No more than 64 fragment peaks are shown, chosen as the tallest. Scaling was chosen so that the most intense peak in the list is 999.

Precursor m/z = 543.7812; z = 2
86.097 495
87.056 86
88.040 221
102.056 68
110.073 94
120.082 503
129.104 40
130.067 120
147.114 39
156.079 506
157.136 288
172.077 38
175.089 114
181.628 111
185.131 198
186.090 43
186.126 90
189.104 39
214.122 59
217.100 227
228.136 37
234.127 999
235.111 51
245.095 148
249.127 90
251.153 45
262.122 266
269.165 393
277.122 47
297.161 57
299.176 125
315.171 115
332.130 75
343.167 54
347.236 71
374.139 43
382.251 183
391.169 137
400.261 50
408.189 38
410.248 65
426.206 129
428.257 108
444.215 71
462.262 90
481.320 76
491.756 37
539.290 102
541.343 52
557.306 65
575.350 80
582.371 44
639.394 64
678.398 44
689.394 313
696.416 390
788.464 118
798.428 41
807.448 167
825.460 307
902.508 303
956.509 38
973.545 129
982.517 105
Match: NFEGGTVILH
Confidence: very strong, 99%
PTMs: none | Chemical formula: C49H75N13O15 | Matched intensity: 57% | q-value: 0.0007 | Observed mass: 1085.548 Da | Specificity: one end was not made by the enzyme | Order not fixed by the main ion series: N1-F2
Fragment annotation: 86.097 [imm. L/I], 87.056 [a1], 102.056 [imm. E], 110.073 [imm. H], 120.082 [imm. F], 156.079 [y1], 234.127 [a2], 245.095 [b2-NH3], 249.127 [int. FE-CO], 251.153 [y2-H2O], 262.122 [b2], 269.165 [y2], 277.122 [int. FE], 315.171 [int. GGTV], 374.139 [b3-NH3], 382.251 [y3], 391.169 [b3], 481.320 [y4], 582.371 [y5], 639.394 [y6], 678.398 [y7-H2O], 696.416 [y7], 807.448 [y8-H2O], 825.460 [y8]

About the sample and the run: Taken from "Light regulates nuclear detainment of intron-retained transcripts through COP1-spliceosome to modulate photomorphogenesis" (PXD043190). The biological source of the sample is Arabidopsis thaliana. Immunoprecipitation of tagged DCS proteins, on-bead Lys-C/trypsin digestion, StageTip cleanup; Easy-nLC 1200 with a 35 cm C18 column, 75 min gradient; Orbitrap Eclipse DDA with HCD fragmentation and ion-trap MS2. Protease: trypsin. The fragmentation method was HCD.